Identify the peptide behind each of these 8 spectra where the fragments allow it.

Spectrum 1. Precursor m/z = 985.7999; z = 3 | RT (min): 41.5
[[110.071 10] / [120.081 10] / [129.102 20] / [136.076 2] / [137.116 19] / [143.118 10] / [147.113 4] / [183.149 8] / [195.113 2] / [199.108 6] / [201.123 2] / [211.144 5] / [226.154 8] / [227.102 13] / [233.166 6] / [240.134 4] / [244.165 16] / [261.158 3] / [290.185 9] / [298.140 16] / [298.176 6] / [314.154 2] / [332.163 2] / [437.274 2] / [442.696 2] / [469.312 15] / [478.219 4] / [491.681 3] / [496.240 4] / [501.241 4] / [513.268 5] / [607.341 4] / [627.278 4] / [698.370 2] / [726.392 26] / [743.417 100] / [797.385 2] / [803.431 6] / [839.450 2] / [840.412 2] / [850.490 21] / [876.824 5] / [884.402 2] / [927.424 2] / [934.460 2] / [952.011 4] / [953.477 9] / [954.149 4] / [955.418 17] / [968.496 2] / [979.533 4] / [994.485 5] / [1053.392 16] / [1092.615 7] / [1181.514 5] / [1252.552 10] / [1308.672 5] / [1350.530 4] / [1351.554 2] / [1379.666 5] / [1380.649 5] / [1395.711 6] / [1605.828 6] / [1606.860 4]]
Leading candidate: TRQDGS(+79.97)QEAPEAPLSSELEPFHPKPK [fairly confident, 95%]
Modifications: phosphorylation on S6
Taxon: Homo sapiens
Neutral mass: 2954.378 Da
Identified fragments:
[[110.071 10] [Imm-H] / [120.081 10] [Imm-F] / [129.102 20] [y1-18] / [136.076 2] [unassigned] / [137.116 19] [unassigned] / [143.118 10] [unassigned] / [147.113 4] [y1] / [183.149 8] [unassigned] / [195.113 2] [unassigned] / [199.108 6] [unassigned] / [201.123 2] [unassigned] / [211.144 5] [unassigned] / [226.154 8] [y2-18] / [227.102 13] [unassigned] / [233.166 6] [unassigned] / [240.134 4] [unassigned] / [244.165 16] [y2] / [261.158 3] [unassigned] / [290.185 9] [unassigned] / [298.140 16] [internal-EAP] / [298.176 6] [internal-PLS] / [314.154 2] [unassigned] / [332.163 2] [unassigned] / [437.274 2] [unassigned] / [442.696 2] [b8-98(2+)] / [469.312 15] [y4] / [478.219 4] [b9-98(2+)] / [491.681 3] [b8(2+)] / [496.240 4] [unassigned] / [501.241 4] [b4] / [513.268 5] [unassigned] / [607.341 4] [unassigned] / [627.278 4] [b6-98] / [698.370 2] [y12(2+)] / [726.392 26] [unassigned] / [743.417 100] [unassigned] / [797.385 2] [unassigned] / [803.431 6] [y14(2+)] / [839.450 2] [unassigned] / [840.412 2] [unassigned] / [850.490 21] [y7] / [876.824 5] [unassigned] / [884.402 2] [unassigned] / [927.424 2] [unassigned] / [934.460 2] [unassigned] / [952.011 4] [y17(2+)] / [953.477 9] [unassigned] / [954.149 4] [unassigned] / [955.418 17] [b9-98] / [968.496 2] [unassigned] / [979.533 4] [y8] / [994.485 5] [unassigned] / [1053.392 16] [b9] / [1092.615 7] [y9] / [1181.514 5] [b11-98] / [1252.552 10] [b12-98] / [1308.672 5] [y11] / [1350.530 4] [b12] / [1351.554 2] [unassigned] / [1379.666 5] [unassigned] / [1380.649 5] [unassigned] / [1395.711 6] [y12] / [1605.828 6] [unassigned] / [1606.860 4] [unassigned]]

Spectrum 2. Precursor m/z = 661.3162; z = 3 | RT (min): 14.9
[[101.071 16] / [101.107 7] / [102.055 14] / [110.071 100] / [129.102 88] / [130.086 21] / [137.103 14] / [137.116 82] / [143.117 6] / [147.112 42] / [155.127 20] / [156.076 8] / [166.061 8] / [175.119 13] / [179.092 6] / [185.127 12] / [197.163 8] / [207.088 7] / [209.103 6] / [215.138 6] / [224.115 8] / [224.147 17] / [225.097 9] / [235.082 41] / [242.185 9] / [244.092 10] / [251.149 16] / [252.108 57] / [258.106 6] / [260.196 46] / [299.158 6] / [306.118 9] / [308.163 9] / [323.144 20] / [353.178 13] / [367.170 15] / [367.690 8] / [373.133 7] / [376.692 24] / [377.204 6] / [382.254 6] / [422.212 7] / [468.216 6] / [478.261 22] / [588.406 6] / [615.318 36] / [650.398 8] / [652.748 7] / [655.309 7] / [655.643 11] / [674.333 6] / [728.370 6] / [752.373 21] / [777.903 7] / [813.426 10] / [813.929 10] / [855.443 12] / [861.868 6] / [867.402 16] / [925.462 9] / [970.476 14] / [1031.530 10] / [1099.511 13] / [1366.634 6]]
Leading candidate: KLDQEMEQLN(+0.98)HHTTTR [fairly confident, 85%]; alternatively other [doubtful, 15%]
Modifications: deamidation on N10
Taxon: Homo sapiens
Neutral mass: 1980.927 Da
Identified fragments:
[[101.071 16] [Imm-Q] / [101.107 7] [a1] / [102.055 14] [Imm-E] / [110.071 100] [Imm-H] / [129.102 88] [unassigned] / [130.086 21] [unassigned] / [137.103 14] [unassigned] / [137.116 82] [unassigned] / [143.117 6] [unassigned] / [147.112 42] [unassigned] / [155.127 20] [unassigned] / [156.076 8] [unassigned] / [166.061 8] [unassigned] / [175.119 13] [y1] / [179.092 6] [unassigned] / [185.127 12] [unassigned] / [197.163 8] [unassigned] / [207.088 7] [unassigned] / [209.103 6] [unassigned] / [215.138 6] [unassigned] / [224.115 8] [unassigned] / [224.147 17] [unassigned] / [225.097 9] [unassigned] / [235.082 41] [unassigned] / [242.185 9] [b2] / [244.092 10] [unassigned] / [251.149 16] [unassigned] / [252.108 57] [unassigned] / [258.106 6] [unassigned] / [260.196 46] [unassigned] / [299.158 6] [y5-18(2+)] / [306.118 9] [unassigned] / [308.163 9] [y5(2+)] / [323.144 20] [unassigned] / [353.178 13] [unassigned] / [367.170 15] [unassigned] / [367.690 8] [y6-18(2+)] / [373.133 7] [internal-DQE] / [376.692 24] [y6(2+)] / [377.204 6] [unassigned] / [382.254 6] [unassigned] / [422.212 7] [unassigned] / [468.216 6] [unassigned] / [478.261 22] [y4] / [588.406 6] [unassigned] / [615.318 36] [y5] / [650.398 8] [unassigned] / [652.748 7] [unassigned] / [655.309 7] [precursor-18(3+)] / [655.643 11] [precursor-17(3+)] / [674.333 6] [unassigned] / [728.370 6] [unassigned] / [752.373 21] [y6] / [777.903 7] [unassigned] / [813.426 10] [unassigned] / [813.929 10] [unassigned] / [855.443 12] [unassigned] / [861.868 6] [y14-18(2+)] / [867.402 16] [y7] / [925.462 9] [unassigned] / [970.476 14] [unassigned] / [1031.530 10] [unassigned] / [1099.511 13] [unassigned] / [1366.634 6] [unassigned]]

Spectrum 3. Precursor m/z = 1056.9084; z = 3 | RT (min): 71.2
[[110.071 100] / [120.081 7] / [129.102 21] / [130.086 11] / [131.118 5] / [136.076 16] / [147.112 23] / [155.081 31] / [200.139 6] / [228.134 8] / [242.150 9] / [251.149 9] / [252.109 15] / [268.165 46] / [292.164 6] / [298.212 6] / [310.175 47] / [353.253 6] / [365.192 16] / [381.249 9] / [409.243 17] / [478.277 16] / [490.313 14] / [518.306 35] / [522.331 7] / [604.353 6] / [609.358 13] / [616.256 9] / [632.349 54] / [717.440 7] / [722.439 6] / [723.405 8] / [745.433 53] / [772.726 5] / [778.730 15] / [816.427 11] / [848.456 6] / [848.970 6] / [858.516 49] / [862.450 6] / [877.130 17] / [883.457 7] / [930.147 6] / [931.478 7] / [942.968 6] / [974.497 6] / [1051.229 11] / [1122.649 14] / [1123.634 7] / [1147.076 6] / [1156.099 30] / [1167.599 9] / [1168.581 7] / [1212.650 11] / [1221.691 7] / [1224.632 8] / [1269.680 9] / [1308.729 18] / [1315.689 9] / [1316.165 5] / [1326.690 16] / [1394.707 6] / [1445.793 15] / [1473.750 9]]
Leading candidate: (+26.02)-AGLLHNILPSQSTDLHHSVGTELLSLVYK [fairly confident, 85%]; alternatively other [doubtful, 15%]
Modifications: an acetaldehyde adduct on the N-terminus
Taxon: Homo sapiens
Neutral mass: 3167.703 Da
Identified fragments:
[[110.071 100] [Imm-H] / [120.081 7] [unassigned] / [129.102 21] [y1-18] / [130.086 11] [y1-17] / [131.118 5] [unassigned] / [136.076 16] [Imm-Y] / [147.112 23] [y1] / [155.081 31] [b2] / [200.139 6] [internal-NI-28] / [228.134 8] [internal-NI] / [242.150 9] [unassigned] / [251.149 9] [internal-LH] / [252.109 15] [internal-HN] / [268.165 46] [b3] / [292.164 6] [y2-18] / [298.212 6] [unassigned] / [310.175 47] [y2] / [353.253 6] [a4] / [365.192 16] [internal-LHN] / [381.249 9] [b4] / [409.243 17] [y3] / [478.277 16] [internal-LLHN] / [490.313 14] [a5] / [518.306 35] [b5] / [522.331 7] [y4] / [604.353 6] [a6] / [609.358 13] [y5] / [616.256 9] [internal-PSQSTD] / [632.349 54] [b6] / [717.440 7] [a7] / [722.439 6] [y6] / [723.405 8] [y13(2+)] / [745.433 53] [b7] / [772.726 5] [unassigned] / [778.730 15] [unassigned] / [816.427 11] [unassigned] / [848.456 6] [unassigned] / [848.970 6] [unassigned] / [858.516 49] [b8] / [862.450 6] [b16(2+)] / [877.130 17] [unassigned] / [883.457 7] [unassigned] / [930.147 6] [unassigned] / [931.478 7] [unassigned] / [942.968 6] [unassigned] / [974.497 6] [b18(2+)] / [1051.229 11] [precursor-17(3+)] / [1122.649 14] [y10] / [1123.634 7] [unassigned] / [1147.076 6] [y21-18(2+)] / [1156.099 30] [y21(2+)] / [1167.599 9] [b22(2+)] / [1168.581 7] [unassigned] / [1212.650 11] [y22(2+)] / [1221.691 7] [y11] / [1224.632 8] [unassigned] / [1269.680 9] [unassigned] / [1308.729 18] [y12] / [1315.689 9] [b25-17(2+)] / [1316.165 5] [unassigned] / [1326.690 16] [unassigned] / [1394.707 6] [unassigned] / [1445.793 15] [y13] / [1473.750 9] [b14]]

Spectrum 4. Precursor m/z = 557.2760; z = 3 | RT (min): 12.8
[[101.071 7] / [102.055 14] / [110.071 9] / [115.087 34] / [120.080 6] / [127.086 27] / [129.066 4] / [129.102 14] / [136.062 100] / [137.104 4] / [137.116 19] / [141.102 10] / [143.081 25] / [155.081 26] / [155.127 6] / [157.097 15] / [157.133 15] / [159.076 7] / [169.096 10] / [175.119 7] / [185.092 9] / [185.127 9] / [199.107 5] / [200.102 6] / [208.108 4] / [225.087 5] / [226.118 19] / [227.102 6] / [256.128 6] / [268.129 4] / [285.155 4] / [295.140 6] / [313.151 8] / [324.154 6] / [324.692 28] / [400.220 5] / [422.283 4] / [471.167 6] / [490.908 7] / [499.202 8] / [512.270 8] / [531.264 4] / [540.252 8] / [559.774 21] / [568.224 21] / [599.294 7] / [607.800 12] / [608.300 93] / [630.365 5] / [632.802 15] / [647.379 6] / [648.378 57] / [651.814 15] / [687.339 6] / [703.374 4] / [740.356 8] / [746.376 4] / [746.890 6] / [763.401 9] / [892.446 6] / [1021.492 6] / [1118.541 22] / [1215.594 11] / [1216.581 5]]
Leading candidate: AAGPASPPEEDPER(+10.01)TK(+8.01) [confident, 99%]
Modifications: a heavy SILAC label on R14 and a heavy SILAC label on K16
Taxon: Homo sapiens
Neutral mass: 1668.806 Da
Identified fragments:
[[101.071 7] [internal-AG-28] / [102.055 14] [Imm-E] / [110.071 9] [unassigned] / [115.087 34] [a2] / [120.080 6] [unassigned] / [127.086 27] [internal-GP-28] / [129.066 4] [internal-AG] / [129.102 14] [unassigned] / [136.062 100] [unassigned] / [137.104 4] [unassigned] / [137.116 19] [y1-18] / [141.102 10] [internal-PA-28] / [143.081 25] [b2] / [155.081 26] [internal-GP] / [155.127 6] [y1] / [157.097 15] [internal-SP-28] / [157.133 15] [unassigned] / [159.076 7] [internal-AS] / [169.096 10] [internal-PA] / [175.119 7] [unassigned] / [185.092 9] [internal-SP] / [185.127 9] [unassigned] / [199.107 5] [internal-PE-28] / [200.102 6] [b3] / [208.108 4] [unassigned] / [225.087 5] [unassigned] / [226.118 19] [internal-AGP] / [227.102 6] [internal-PE] / [256.128 6] [internal-PAS] / [268.129 4] [unassigned] / [285.155 4] [unassigned] / [295.140 6] [unassigned] / [313.151 8] [internal-GPAS] / [324.154 6] [internal-PPE] / [324.692 28] [y5(2+)] / [400.220 5] [unassigned] / [422.283 4] [y3] / [471.167 6] [internal-PEED] / [490.908 7] [y13(3+)] / [499.202 8] [unassigned] / [512.270 8] [unassigned] / [531.264 4] [unassigned] / [540.252 8] [unassigned] / [559.774 21] [y9(2+)] / [568.224 21] [internal-PPEED] / [599.294 7] [y10-18(2+)] / [607.800 12] [unassigned] / [608.300 93] [y10(2+)] / [630.365 5] [y5-18] / [632.802 15] [unassigned] / [647.379 6] [unassigned] / [648.378 57] [y5] / [651.814 15] [y11(2+)] / [687.339 6] [y12(2+)] / [703.374 4] [unassigned] / [740.356 8] [unassigned] / [746.376 4] [y6-17] / [746.890 6] [unassigned] / [763.401 9] [y6] / [892.446 6] [y7] / [1021.492 6] [y8] / [1118.541 22] [y9] / [1215.594 11] [y10] / [1216.581 5] [unassigned]]

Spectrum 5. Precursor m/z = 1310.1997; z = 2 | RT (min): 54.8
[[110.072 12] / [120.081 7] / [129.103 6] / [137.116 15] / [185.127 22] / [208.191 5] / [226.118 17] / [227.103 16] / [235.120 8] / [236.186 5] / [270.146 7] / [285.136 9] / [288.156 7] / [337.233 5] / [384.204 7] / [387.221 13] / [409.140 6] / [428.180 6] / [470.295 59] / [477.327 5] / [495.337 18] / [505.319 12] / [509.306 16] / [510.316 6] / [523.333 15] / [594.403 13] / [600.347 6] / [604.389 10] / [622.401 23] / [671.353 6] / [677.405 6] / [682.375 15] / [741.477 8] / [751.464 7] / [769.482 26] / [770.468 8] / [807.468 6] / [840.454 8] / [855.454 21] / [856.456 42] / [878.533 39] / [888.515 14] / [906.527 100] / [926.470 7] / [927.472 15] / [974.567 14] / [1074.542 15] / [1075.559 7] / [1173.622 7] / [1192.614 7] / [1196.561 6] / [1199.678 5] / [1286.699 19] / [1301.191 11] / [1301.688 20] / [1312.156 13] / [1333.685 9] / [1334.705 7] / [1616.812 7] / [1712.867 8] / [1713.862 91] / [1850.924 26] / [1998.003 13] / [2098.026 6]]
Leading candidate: K(+8.01)VTSVVFHPSQDLVFSASPDATIR(+10.01) [confident, 99%]
Modifications: a heavy SILAC label on K1 and a heavy SILAC label on R24
Taxon: Homo sapiens
Neutral mass: 2618.385 Da
Identified fragments:
[[110.072 12] [Imm-H] / [120.081 7] [Imm-F] / [129.103 6] [unassigned] / [137.116 15] [unassigned] / [185.127 22] [y1] / [208.191 5] [a2] / [226.118 17] [unassigned] / [227.103 16] [unassigned] / [235.120 8] [internal-HP] / [236.186 5] [b2] / [270.146 7] [internal-VTS-18] / [285.136 9] [internal-FH] / [288.156 7] [internal-VTS] / [337.233 5] [b3] / [384.204 7] [internal-VFH] / [387.221 13] [internal-VTSV] / [409.140 6] [unassigned] / [428.180 6] [internal-PSQD] / [470.295 59] [y4] / [477.327 5] [unassigned] / [495.337 18] [a5] / [505.319 12] [b5-18] / [509.306 16] [unassigned] / [510.316 6] [unassigned] / [523.333 15] [b5] / [594.403 13] [a6] / [600.347 6] [unassigned] / [604.389 10] [b6-18] / [622.401 23] [b6] / [671.353 6] [unassigned] / [677.405 6] [unassigned] / [682.375 15] [y6] / [741.477 8] [a7] / [751.464 7] [b7-18] / [769.482 26] [b7] / [770.468 8] [unassigned] / [807.468 6] [unassigned] / [840.454 8] [y8] / [855.454 21] [unassigned] / [856.456 42] [unassigned] / [878.533 39] [a8] / [888.515 14] [b8-18] / [906.527 100] [b8] / [926.470 7] [unassigned] / [927.472 15] [y9] / [974.567 14] [unassigned] / [1074.542 15] [y10] / [1075.559 7] [b20(2+)] / [1173.622 7] [y11] / [1192.614 7] [y22(2+)] / [1196.561 6] [unassigned] / [1199.678 5] [unassigned] / [1286.699 19] [y12] / [1301.191 11] [precursor-18(2+)] / [1301.688 20] [precursor-17(2+)] / [1312.156 13] [unassigned] / [1333.685 9] [b12] / [1334.705 7] [unassigned] / [1616.812 7] [y15] / [1712.867 8] [unassigned] / [1713.862 91] [y16] / [1850.924 26] [y17] / [1998.003 13] [y18] / [2098.026 6] [unassigned]]

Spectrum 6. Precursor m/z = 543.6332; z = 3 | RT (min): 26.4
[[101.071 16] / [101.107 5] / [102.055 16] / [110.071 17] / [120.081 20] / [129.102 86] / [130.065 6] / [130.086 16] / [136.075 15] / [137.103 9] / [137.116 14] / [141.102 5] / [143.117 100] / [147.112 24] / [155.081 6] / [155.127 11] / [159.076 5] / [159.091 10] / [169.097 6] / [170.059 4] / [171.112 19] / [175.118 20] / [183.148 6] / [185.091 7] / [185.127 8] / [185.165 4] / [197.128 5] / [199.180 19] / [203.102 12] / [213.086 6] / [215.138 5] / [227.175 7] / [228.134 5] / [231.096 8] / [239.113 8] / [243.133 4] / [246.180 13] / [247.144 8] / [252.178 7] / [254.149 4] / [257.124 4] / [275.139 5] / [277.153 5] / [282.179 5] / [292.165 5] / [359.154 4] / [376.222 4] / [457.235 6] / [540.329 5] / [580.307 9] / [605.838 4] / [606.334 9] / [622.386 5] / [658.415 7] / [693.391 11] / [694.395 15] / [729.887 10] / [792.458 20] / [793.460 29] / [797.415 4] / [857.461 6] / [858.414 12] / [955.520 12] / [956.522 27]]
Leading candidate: GITEQQKE(+57.02)GLEIVK [doubtful, 15%]; alternatively GITE(+57.02)QQKEGLEIVK [doubtful, 10%]; alternatively GITEQQK(+57.02)EGLEIVK [doubtful, 10%]; alternatively GITEQQKEGLE(+57.02)IVK [doubtful, 5%]; alternatively other [tentative, 60%]
Too few site-determining ions to place the modification firmly.
Neutral mass: 1627.878 Da
Identified fragments (best match):
[[101.071 16] [Imm-Q] / [101.107 5] [Imm-K] / [102.055 16] [Imm-E] / [110.071 17] [unassigned] / [120.081 20] [unassigned] / [129.102 86] [y1-18] / [130.065 6] [unassigned] / [130.086 16] [y1-17] / [136.075 15] [unassigned] / [137.103 9] [unassigned] / [137.116 14] [unassigned] / [141.102 5] [unassigned] / [143.117 100] [a2] / [147.112 24] [y1] / [155.081 6] [unassigned] / [155.127 11] [unassigned] / [159.076 5] [unassigned] / [159.091 10] [unassigned] / [169.097 6] [unassigned] / [170.059 4] [unassigned] / [171.112 19] [b2] / [175.118 20] [unassigned] / [183.148 6] [unassigned] / [185.091 7] [unassigned] / [185.127 8] [unassigned] / [185.165 4] [unassigned] / [197.128 5] [unassigned] / [199.180 19] [unassigned] / [203.102 12] [unassigned] / [213.086 6] [unassigned] / [215.138 5] [unassigned] / [227.175 7] [unassigned] / [228.134 5] [unassigned] / [231.096 8] [unassigned] / [239.113 8] [unassigned] / [243.133 4] [unassigned] / [246.180 13] [y2] / [247.144 8] [unassigned] / [252.178 7] [unassigned] / [254.149 4] [b3-18] / [257.124 4] [unassigned] / [275.139 5] [unassigned] / [277.153 5] [unassigned] / [282.179 5] [unassigned] / [292.165 5] [unassigned] / [359.154 4] [internal-TEQ] / [376.222 4] [unassigned] / [457.235 6] [unassigned] / [540.329 5] [unassigned] / [580.307 9] [unassigned] / [605.838 4] [y10-18(2+)] / [606.334 9] [y10-17(2+)] / [622.386 5] [unassigned] / [658.415 7] [y6] / [693.391 11] [unassigned] / [694.395 15] [unassigned] / [729.887 10] [y12(2+)] / [792.458 20] [unassigned] / [793.460 29] [unassigned] / [797.415 4] [unassigned] / [857.461 6] [unassigned] / [858.414 12] [unassigned] / [955.520 12] [unassigned] / [956.522 27] [unassigned]]

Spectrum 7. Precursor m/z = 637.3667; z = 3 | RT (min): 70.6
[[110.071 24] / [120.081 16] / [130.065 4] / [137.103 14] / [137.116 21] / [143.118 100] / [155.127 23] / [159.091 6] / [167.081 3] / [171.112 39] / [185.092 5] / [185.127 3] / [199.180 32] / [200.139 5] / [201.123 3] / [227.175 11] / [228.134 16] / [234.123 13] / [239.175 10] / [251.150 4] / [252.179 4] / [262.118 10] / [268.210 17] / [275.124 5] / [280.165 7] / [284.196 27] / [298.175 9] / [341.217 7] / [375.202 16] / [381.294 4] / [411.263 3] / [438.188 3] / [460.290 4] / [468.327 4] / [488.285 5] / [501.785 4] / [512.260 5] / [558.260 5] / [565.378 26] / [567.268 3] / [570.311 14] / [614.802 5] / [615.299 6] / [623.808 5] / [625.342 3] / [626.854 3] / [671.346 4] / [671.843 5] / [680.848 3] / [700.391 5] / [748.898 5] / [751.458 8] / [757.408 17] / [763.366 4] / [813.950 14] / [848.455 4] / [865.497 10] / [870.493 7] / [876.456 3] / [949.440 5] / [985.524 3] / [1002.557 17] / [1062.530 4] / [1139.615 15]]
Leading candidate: GLLINFIHHNWPSLLK(+8.01) [confident, 99%]
Modifications: a heavy SILAC label on K16
Taxon: Homo sapiens
Neutral mass: 1909.078 Da
Identified fragments:
[[110.071 24] [Imm-H] / [120.081 16] [Imm-F] / [130.065 4] [unassigned] / [137.103 14] [unassigned] / [137.116 21] [y1-18] / [143.118 100] [a2] / [155.127 23] [y1] / [159.091 6] [Imm-W] / [167.081 3] [internal-PS-18] / [171.112 39] [b2] / [185.092 5] [internal-PS] / [185.127 3] [unassigned] / [199.180 32] [internal-LL-28] / [200.139 5] [internal-IN-28] / [201.123 3] [internal-SL] / [227.175 11] [internal-LL] / [228.134 16] [internal-IN] / [234.123 13] [internal-NF-28] / [239.175 10] [unassigned] / [251.150 4] [internal-IH] / [252.179 4] [unassigned] / [262.118 10] [internal-NF] / [268.210 17] [y2] / [275.124 5] [internal-HH] / [280.165 7] [internal-PSL-18] / [284.196 27] [b3] / [298.175 9] [internal-PSL] / [341.217 7] [internal-LIN] / [375.202 16] [internal-INF] / [381.294 4] [y3] / [411.263 3] [unassigned] / [438.188 3] [internal-HNW] / [460.290 4] [unassigned] / [468.327 4] [y4] / [488.285 5] [internal-LINF] / [501.785 4] [y8(2+)] / [512.260 5] [internal-NFIH] / [558.260 5] [unassigned] / [565.378 26] [y5] / [567.268 3] [unassigned] / [570.311 14] [y9(2+)] / [614.802 5] [unassigned] / [615.299 6] [unassigned] / [623.808 5] [unassigned] / [625.342 3] [unassigned] / [626.854 3] [y10(2+)] / [671.346 4] [unassigned] / [671.843 5] [unassigned] / [680.848 3] [unassigned] / [700.391 5] [y11(2+)] / [748.898 5] [y12-17(2+)] / [751.458 8] [y6] / [757.408 17] [y12(2+)] / [763.366 4] [unassigned] / [813.950 14] [y13(2+)] / [848.455 4] [unassigned] / [865.497 10] [y7] / [870.493 7] [y14(2+)] / [876.456 3] [unassigned] / [949.440 5] [unassigned] / [985.524 3] [y8-17] / [1002.557 17] [y8] / [1062.530 4] [unassigned] / [1139.615 15] [y9]]

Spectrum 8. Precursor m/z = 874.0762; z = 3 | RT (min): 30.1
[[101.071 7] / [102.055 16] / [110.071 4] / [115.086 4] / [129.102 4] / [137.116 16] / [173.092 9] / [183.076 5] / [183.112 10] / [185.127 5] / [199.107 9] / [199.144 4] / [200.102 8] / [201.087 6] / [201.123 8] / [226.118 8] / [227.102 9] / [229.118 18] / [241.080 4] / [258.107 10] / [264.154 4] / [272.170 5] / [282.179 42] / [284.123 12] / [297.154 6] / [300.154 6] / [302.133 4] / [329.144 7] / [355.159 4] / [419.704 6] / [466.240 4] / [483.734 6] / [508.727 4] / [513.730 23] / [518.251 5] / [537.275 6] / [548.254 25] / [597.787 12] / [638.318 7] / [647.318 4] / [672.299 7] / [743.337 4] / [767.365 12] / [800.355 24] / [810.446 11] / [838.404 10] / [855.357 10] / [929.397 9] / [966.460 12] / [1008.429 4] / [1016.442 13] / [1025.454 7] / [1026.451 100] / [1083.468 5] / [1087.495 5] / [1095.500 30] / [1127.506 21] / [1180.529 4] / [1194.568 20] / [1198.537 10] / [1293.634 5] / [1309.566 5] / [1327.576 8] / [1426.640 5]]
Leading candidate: K(+8.01)AEEATEAQEVVEATPEGAC(+57.02)TEPR(+10.01) [confident, 99%]
Modifications: a heavy SILAC label on K1, carbamidomethylation on C20 and a heavy SILAC label on R24
Taxon: Homo sapiens
Neutral mass: 2619.207 Da
Identified fragments:
[[101.071 7] [Imm-Q] / [102.055 16] [Imm-E] / [110.071 4] [unassigned] / [115.086 4] [unassigned] / [129.102 4] [unassigned] / [137.116 16] [unassigned] / [173.092 9] [internal-AT] / [183.076 5] [internal-AE-18] / [183.112 10] [unassigned] / [185.127 5] [y1] / [199.107 9] [internal-TP] / [199.144 4] [internal-VV] / [200.102 8] [internal-AQ] / [201.087 6] [internal-AE] / [201.123 8] [internal-EV-28] / [226.118 8] [unassigned] / [227.102 9] [internal-PE] / [229.118 18] [internal-EV] / [241.080 4] [unassigned] / [258.107 10] [internal-QE] / [264.154 4] [unassigned] / [272.170 5] [unassigned] / [282.179 42] [y2] / [284.123 12] [internal-PEG] / [297.154 6] [unassigned] / [300.154 6] [internal-VEA] / [302.133 4] [internal-EAT] / [329.144 7] [internal-EAQ] / [355.159 4] [internal-PEGA] / [419.704 6] [b8(2+)] / [466.240 4] [b4] / [483.734 6] [b9(2+)] / [508.727 4] [unassigned] / [513.730 23] [y9(2+)] / [518.251 5] [unassigned] / [537.275 6] [b5] / [548.254 25] [b10(2+)] / [597.787 12] [b11(2+)] / [638.318 7] [b6] / [647.318 4] [b12(2+)] / [672.299 7] [y5] / [743.337 4] [y6] / [767.365 12] [b7] / [800.355 24] [y7] / [810.446 11] [unassigned] / [838.404 10] [b8] / [855.357 10] [unassigned] / [929.397 9] [y8] / [966.460 12] [b9] / [1008.429 4] [unassigned] / [1016.442 13] [unassigned] / [1025.454 7] [unassigned] / [1026.451 100] [y9] / [1083.468 5] [unassigned] / [1087.495 5] [unassigned] / [1095.500 30] [b10] / [1127.506 21] [y10] / [1180.529 4] [y11-18] / [1194.568 20] [b11] / [1198.537 10] [y11] / [1293.634 5] [b12] / [1309.566 5] [y12-18] / [1327.576 8] [y12] / [1426.640 5] [y13]]

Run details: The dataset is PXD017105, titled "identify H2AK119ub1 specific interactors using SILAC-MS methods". Source organism: Homo sapiens. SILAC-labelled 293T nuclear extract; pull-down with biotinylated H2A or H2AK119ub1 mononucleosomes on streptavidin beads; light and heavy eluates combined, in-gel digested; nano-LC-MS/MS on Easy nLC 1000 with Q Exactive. The sample: strain: HEK293T; material: nuclear extract pull-down; extract: mononucleosome pull-down, in-gel digest; bait: H2AK119ub1 mononucleosome and unmodified H2A mononucleosome mixed. Proteolysis: trypsin. Fragmentation by HCD; spectra measured on Q Exactive.